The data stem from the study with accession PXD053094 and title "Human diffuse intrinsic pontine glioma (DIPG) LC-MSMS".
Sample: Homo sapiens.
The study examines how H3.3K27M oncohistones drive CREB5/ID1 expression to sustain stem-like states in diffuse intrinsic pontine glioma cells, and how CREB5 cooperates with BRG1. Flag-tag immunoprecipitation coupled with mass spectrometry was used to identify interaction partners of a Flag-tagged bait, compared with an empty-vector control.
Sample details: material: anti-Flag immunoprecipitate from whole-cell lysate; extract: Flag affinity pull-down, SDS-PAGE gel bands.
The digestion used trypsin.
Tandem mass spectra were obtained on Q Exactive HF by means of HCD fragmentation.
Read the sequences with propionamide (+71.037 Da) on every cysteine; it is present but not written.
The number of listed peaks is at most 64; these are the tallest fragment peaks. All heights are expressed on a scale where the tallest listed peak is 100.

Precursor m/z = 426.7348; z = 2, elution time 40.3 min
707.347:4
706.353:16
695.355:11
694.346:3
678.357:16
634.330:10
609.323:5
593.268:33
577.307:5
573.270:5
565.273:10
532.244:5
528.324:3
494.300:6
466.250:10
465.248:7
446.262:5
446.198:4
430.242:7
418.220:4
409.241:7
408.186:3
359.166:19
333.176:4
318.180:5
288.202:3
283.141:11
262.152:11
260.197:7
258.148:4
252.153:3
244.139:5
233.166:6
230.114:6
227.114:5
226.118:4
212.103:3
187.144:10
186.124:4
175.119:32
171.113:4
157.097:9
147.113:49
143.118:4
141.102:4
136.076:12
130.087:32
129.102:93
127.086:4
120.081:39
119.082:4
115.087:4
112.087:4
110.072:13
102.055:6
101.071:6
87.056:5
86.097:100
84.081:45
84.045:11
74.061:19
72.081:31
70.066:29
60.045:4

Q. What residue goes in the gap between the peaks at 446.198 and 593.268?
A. The match is phenylalanine (F): gap 147.070, residue mass 147.068.

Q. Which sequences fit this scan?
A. SRDSFLK
Confidence: high

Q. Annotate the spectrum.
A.
| m/z | ion |
|---|---|
| 86.097 | immonium L/I |
| 129.102 | y1-H2O |
| 147.113 | y1 |
| 84.081 | immonium K-NH3 |
| 120.081 | immonium F |
| 593.268 | b5 |
| 130.087 | y1-NH3 |
| 359.166 | b3 |
| 678.357 | a6 |
| 706.353 | b6 |
| 565.273 | a5 |
| 260.197 | y2 |
| 494.300 | y4 |
| 227.114 | b2-NH3 |
| 609.323 | y5 |
| 244.139 | b2 |
| 112.087 | immonium R-NH3 |
| 418.220 | prec-NH3^2+ |
| 446.198 | b4 |
| 60.045 | a1 |